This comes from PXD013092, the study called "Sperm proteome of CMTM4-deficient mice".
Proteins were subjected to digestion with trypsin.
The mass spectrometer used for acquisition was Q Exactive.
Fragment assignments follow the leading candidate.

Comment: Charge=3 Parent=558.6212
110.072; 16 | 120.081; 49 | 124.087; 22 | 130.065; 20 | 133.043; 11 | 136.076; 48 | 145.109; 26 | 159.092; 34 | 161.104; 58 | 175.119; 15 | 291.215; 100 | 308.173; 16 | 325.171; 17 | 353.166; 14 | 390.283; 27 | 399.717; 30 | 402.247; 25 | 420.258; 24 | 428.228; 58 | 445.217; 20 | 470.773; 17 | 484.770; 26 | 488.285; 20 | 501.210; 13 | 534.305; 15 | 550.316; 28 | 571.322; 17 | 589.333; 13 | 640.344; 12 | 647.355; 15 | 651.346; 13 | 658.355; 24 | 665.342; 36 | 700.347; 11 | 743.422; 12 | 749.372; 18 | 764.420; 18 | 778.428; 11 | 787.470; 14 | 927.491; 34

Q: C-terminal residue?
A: Lysine [K].

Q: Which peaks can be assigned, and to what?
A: {"291.215": "y1 +K[iTRAQ4plex]", "390.283": "y2 +V", "550.316": "y3 +C[Carbamidomethyl]", "665.342": "y4 +D", "778.428": "y5 +L", "488.285": "b3 +[iTRAQ4plex]-LTE", "589.333": "b4 +T", "571.322": "b4-H2O", "120.081": "imm(F)", "133.043": "imm(C(cam))", "145.109": "cleaved tag"}

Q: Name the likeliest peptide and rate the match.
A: [iTRAQ4plex]-LTETC[Carbamidomethyl]FLDC[Carbamidomethyl]VK[iTRAQ4plex]
ID confidence: 99%

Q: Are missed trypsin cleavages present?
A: None present.

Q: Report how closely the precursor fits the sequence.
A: The computed m/z is 558.6209; the error is therefore +0.6 ppm.